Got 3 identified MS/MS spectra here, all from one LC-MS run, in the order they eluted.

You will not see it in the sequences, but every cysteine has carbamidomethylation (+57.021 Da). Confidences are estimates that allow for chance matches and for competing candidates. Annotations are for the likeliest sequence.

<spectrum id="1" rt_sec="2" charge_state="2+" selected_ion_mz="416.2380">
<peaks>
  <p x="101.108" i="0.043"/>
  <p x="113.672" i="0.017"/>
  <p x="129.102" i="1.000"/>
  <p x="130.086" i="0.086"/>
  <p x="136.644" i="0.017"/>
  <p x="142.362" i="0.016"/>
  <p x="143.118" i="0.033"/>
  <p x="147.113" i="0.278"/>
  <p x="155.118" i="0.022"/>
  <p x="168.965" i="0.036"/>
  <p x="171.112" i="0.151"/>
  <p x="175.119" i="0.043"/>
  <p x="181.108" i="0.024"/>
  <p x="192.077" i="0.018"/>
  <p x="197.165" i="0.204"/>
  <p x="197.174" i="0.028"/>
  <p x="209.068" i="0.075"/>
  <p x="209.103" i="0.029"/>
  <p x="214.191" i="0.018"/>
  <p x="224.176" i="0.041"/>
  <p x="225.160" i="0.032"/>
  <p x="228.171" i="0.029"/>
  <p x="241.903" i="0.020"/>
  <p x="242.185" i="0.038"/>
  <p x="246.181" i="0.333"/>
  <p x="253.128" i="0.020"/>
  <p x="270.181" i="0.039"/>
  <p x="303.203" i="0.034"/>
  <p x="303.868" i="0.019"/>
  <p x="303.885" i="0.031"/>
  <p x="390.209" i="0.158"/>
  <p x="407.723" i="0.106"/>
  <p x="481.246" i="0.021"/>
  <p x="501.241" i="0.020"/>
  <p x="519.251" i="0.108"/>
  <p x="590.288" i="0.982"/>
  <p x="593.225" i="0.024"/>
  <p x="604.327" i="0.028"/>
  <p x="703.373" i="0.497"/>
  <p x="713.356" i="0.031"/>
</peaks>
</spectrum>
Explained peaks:
| m/z | ion |
|---|---|
| 101.108 | a1 |
| 175.119 | y1 |
| 214.191 | a2 |
| 224.176 | b2-H2O |
| 225.160 | b2-NH3 |
| 242.185 | b2 |
| 390.209 | y4 |
| 407.723 | precursor-NH3++ |
| 501.241 | y5-H2O |
| 519.251 | y5 |
| 590.288 | y6 |
| 703.373 | y7 |
Sequence: KIAEAGSR
Assignment confidence: firm
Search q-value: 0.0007
Order taken from the database: A5-S7

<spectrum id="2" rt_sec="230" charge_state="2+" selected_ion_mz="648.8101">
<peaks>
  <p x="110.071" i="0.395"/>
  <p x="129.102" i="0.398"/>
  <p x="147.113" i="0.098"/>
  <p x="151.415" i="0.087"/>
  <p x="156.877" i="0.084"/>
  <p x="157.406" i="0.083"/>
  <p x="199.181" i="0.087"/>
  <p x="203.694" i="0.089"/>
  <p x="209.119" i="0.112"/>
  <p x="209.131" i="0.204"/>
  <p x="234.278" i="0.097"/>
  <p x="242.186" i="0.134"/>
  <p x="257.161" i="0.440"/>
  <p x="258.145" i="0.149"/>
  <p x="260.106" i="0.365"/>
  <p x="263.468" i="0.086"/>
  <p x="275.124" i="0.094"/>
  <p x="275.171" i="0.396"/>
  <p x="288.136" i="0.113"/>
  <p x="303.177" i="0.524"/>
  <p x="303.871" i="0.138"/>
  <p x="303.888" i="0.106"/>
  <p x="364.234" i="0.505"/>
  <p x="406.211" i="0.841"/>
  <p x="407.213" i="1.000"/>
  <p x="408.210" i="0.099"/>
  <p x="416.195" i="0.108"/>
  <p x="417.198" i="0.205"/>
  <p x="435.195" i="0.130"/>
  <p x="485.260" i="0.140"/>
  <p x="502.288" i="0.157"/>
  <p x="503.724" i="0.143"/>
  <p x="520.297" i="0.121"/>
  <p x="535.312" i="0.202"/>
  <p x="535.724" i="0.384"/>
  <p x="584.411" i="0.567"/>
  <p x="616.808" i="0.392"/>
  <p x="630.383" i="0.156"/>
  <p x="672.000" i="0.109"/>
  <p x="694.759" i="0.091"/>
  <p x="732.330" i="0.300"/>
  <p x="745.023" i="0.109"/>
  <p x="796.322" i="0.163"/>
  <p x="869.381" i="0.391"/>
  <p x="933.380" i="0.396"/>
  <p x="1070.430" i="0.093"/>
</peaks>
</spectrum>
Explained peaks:
| m/z | ion |
|---|---|
| 110.071 | H immonium |
| 199.181 | a2 |
| 303.177 | y2 |
| 364.234 | b3 |
| 503.724 | y9-CH4SO++ |
| 535.724 | y9++ |
| 616.808 | precursor-CH4SO++ |
| 796.322 | y7 |
| 869.381 | y8-CH4SO |
| 933.380 | y8 |
| 1070.430 | y9 |
Sequence: IIHHSGSM[Oxidation]DQR
Assignment confidence: good
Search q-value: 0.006
Order taken from the database: S5-D9, Q10-R11

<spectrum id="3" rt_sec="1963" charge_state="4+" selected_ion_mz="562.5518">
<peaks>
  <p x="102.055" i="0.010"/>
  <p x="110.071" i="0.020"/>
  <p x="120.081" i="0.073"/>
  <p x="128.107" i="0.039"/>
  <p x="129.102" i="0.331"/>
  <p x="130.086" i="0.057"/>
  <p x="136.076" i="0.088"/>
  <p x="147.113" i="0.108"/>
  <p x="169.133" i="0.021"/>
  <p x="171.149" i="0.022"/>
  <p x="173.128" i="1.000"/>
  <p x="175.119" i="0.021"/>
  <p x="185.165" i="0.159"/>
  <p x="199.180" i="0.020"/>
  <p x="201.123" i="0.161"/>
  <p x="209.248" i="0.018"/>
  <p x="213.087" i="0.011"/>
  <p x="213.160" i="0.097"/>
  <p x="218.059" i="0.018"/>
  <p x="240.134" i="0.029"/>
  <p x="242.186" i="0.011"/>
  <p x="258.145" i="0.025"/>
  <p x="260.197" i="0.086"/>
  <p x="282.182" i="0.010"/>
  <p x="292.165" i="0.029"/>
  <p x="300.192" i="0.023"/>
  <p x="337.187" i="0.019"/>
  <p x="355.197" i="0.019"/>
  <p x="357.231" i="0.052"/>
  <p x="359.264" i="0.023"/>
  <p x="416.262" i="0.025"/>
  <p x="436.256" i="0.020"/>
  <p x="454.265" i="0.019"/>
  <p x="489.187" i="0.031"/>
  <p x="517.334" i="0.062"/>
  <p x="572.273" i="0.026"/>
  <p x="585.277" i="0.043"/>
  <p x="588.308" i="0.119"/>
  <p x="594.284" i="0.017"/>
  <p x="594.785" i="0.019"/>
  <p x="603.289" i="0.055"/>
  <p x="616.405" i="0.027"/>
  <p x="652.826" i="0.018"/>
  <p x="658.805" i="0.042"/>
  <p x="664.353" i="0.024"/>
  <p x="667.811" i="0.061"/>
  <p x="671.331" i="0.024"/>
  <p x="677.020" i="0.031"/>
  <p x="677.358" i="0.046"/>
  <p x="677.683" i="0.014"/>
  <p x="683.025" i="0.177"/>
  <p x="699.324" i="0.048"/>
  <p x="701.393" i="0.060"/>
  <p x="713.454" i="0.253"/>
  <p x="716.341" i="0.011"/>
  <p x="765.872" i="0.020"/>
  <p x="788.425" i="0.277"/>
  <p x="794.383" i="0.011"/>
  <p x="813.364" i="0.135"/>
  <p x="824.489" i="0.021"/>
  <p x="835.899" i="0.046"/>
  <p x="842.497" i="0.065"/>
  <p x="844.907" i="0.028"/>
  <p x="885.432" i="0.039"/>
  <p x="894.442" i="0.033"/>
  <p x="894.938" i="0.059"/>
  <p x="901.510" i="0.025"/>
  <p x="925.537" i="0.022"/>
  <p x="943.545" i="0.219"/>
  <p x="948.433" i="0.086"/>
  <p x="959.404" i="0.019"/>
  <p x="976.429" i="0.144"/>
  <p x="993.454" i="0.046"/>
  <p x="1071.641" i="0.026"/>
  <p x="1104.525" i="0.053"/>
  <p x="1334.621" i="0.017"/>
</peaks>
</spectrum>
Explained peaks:
| m/z | ion |
|---|---|
| 102.055 | E immonium |
| 129.102 | y1-H2O |
| 130.086 | y1-NH3 |
| 136.076 | Y immonium |
| 147.113 | y1 |
| 173.128 | a2 |
| 185.165 | int VL-CO |
| 201.123 | b2 |
| 213.160 | int VL |
| 218.059 | int GC |
| 240.134 | b3-H2O |
| 242.186 | y2-H2O |
| 258.145 | b3 |
| 260.197 | y2 |
| 292.165 | int YK |
| 300.192 | y6-NH3++ |
| 355.197 | int PVGT |
| 357.231 | y7++ |
| 359.264 | y3 |
| 454.265 | int PVGTV |
| 489.187 | int GCDR |
| 517.334 | y5 |
| 616.405 | y6 |
| 652.826 | b11++ |
| 683.025 | y18+++ |
| 713.454 | y7 |
| 824.489 | y8-H2O |
| 842.497 | y8 |
| 885.432 | b16-H2O++ |
| 894.442 | b16++ |
| 894.938 | b16++ 13C |
| 925.537 | y9-H2O |
| 943.545 | y9 |
| 1071.641 | y10 |
Sequence: SLGCDRPINYKTEPVGTVLK
Assignment confidence: firm
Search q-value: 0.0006
Order taken from the database: S1-L2, C4-Y10

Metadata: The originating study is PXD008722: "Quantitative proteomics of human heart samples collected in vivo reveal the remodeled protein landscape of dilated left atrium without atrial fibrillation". Source organism: Homo sapiens. Experimental condition: material: right atrium biopsy; clinical group: mitral valve regurgitation; fraction: 6. The peptides come from proteins digested with trypsin. Instrument and fragmentation method: Q Exactive, HCD.